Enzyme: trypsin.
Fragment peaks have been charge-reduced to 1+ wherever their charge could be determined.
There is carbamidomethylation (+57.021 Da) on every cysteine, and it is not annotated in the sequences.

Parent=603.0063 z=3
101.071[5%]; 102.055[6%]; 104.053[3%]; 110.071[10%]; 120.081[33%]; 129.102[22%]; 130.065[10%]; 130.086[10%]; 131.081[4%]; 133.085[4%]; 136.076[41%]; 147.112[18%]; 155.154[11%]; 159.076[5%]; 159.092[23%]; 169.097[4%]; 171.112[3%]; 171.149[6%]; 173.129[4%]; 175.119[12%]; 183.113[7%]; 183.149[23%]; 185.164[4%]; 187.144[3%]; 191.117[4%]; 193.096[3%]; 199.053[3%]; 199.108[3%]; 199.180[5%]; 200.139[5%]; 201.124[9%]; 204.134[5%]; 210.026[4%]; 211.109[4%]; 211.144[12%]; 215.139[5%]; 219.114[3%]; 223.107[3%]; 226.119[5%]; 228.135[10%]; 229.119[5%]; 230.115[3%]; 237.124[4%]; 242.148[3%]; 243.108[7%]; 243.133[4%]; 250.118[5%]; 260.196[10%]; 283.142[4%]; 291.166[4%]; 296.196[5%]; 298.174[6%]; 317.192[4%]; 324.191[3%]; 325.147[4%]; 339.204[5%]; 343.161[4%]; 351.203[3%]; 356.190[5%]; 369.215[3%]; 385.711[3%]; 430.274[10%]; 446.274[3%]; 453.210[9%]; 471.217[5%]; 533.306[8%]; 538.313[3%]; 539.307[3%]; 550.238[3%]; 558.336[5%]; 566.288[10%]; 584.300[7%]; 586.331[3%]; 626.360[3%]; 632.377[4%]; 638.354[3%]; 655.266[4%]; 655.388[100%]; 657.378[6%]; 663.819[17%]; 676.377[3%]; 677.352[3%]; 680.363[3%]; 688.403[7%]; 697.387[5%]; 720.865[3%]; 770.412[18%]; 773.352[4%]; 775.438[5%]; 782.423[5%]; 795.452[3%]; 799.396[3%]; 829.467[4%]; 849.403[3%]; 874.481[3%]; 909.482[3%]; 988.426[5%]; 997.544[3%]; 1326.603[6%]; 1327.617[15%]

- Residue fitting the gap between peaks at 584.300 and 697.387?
  The gap equals 113.087 and corresponds to leucine or isoleucine (L/I), which has a residue mass of 113.084.

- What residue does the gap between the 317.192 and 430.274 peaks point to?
  Gap 113.082: leucine or isoleucine (L/I), residue mass 113.084.

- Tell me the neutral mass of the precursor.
  Computed: 1805.997 Da. Method: (m/z − 1.00728) × 3.

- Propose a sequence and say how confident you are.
  EVNQILLNIDPQLAAR
Est. probability: 0.99

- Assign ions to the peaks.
  175.12: y1 +R
317.19: y3 +AA
430.27: y4 +L
558.34: y5 +Q
655.39: y6 +P
770.41: y7 +D
385.71: y7++
997.54: y9 +NI
229.12: b2 +EV
343.16: b3 +N
471.22: b4 +Q
584.30: b5 +I
697.39: b6 +L
638.35: y6-NH3
211.11: b2-H2O
325.15: b3-H2O
453.21: b4-H2O
566.29: b5-H2O
680.36: b6-NH3
102.06: a1
201.12: a2
339.20: int PQL
356.19: int NQI
101.07: Q immonium

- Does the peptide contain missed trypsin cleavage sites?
  Missed sites: 0.

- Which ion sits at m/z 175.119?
  For m/z 175.119, the assignment is y1: the last residue (R), charge 1+.

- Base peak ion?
  The ion y6 gives the peak at m/z 655.388; it corresponds to the last 6 residues (PQLAAR), charge 1+.